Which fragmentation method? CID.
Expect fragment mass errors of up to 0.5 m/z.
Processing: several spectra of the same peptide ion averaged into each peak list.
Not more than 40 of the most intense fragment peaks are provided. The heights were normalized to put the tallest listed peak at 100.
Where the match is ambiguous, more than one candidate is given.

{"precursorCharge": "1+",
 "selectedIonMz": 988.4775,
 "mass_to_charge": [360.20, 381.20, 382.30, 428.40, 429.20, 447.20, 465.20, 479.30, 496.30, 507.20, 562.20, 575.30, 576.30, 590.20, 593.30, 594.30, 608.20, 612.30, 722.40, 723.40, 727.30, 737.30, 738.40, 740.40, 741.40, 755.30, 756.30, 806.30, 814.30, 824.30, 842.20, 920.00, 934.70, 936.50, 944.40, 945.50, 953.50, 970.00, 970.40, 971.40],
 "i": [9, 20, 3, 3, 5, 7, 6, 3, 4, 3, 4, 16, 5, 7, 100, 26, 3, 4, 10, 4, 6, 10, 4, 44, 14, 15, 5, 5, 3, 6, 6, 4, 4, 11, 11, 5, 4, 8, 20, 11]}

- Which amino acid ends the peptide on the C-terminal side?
  Lysine [K].

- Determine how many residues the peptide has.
  Its length is 8 residues.

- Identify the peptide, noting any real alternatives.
  1. TFFPDFSK - secure

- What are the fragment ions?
  y3: 381.20
y3 isotope: 382.30
y5-H2O: 575.30
y5-H2O isotope: 576.30
b5-H2O: 590.20
y5: 593.30
y5 isotope: 594.30
y6-H2O: 722.40
y6-H2O isotope: 723.40
b6-H2O: 737.30
b6-H2O isotope: 738.40
y6: 740.40
y6 isotope: 741.40
b6: 755.30
b6 isotope: 756.30
precursor-H2O: 970.40

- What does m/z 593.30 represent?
  The ion y5 accounts for m/z 593.30: the last 5 residues (PDFSK), charge 1+.

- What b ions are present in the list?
  b6.

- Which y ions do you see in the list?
  y3, y5 and y6.